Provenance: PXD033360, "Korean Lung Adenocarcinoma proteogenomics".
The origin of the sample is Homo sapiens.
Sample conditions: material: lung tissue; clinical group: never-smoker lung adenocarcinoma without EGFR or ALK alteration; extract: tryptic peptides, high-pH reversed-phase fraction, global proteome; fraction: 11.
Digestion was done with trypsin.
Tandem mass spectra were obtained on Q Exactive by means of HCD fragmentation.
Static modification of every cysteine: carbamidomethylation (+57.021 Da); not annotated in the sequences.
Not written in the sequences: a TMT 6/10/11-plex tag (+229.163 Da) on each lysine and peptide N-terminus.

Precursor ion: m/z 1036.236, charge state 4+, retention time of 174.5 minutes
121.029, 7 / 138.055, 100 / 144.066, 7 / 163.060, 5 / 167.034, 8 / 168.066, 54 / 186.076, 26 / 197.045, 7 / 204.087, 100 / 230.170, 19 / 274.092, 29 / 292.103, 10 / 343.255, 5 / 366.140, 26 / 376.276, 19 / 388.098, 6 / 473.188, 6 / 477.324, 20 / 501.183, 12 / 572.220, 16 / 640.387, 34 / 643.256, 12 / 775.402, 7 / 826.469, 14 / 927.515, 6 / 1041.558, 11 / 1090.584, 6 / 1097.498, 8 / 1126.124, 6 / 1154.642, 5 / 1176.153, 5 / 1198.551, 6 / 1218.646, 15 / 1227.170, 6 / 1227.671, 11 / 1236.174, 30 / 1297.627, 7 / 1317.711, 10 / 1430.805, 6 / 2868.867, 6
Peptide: no peptide assigned
Measured neutral mass: 4140.915 Da